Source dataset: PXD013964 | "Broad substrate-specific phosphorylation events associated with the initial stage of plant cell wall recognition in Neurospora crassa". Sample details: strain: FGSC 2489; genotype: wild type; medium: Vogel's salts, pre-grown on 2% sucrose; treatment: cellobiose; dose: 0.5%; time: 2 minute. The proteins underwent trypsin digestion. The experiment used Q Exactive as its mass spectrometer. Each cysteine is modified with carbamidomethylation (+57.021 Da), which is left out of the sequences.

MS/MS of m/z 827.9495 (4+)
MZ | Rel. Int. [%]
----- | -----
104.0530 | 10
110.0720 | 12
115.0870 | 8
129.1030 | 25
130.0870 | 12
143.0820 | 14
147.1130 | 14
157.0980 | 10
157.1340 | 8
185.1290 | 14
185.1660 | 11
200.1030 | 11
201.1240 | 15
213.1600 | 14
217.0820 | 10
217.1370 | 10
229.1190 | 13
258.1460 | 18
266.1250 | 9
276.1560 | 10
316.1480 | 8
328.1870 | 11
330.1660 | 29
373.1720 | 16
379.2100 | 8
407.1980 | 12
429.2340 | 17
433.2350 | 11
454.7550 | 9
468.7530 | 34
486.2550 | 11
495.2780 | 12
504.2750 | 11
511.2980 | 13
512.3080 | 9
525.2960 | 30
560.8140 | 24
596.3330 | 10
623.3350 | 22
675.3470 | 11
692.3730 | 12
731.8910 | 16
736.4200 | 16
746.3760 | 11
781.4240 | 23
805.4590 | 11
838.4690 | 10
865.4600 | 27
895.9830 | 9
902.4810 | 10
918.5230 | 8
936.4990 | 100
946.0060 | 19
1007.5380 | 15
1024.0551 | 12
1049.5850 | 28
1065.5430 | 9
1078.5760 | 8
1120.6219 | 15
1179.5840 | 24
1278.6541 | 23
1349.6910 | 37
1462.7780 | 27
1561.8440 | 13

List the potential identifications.
1. MILHQIEALAAAGVTDIVLAVNYRPEIMEK (prob. 0.99)

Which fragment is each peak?
b8 936.4990; y11 1349.6910; b8²⁺ 468.7530; b9²⁺ 525.2960; int(TDI) 330.1660; b9 1049.5850; y12 1462.7780; b7 865.4600; y1-H2O 129.1030; b10²⁺ 560.8140; y9 1179.5840; y10 1278.6541; y13²⁺ 781.4240; b5 623.3350; y16²⁺ 946.0060; y2-H2O 258.1460; int(VTDI) 429.2340; y12²⁺ 731.8910; int(GVTD) 373.1720; b6 736.4200; b10 1120.6219; int(VT) 201.1240; int(IV) 213.1600; y1 147.1130; int(AA) 143.0820; int(AL) 185.1290; int(DI) 229.1190; y13 1561.8440; b4 495.2780; H immonium 110.0720; y3 407.1980; y18²⁺ 1024.0551; y1-NH3 130.0870; int(AAG) 200.1030; y6 746.3760; y11²⁺ 675.3470; int(IV-CO) 185.1660; b7²⁺ 433.2350; int(DIV) 328.1870; a2 217.1370; int(TD) 217.0820; M immonium 104.0530; y2 276.1560; int(GV) 157.0980; y7 902.4810; b11²⁺ 596.3330; y8 1065.5430; int(HQ) 266.1250; int(AL-CO) 157.1340; int(LHQ) 379.2100; int(AA-CO) 115.0870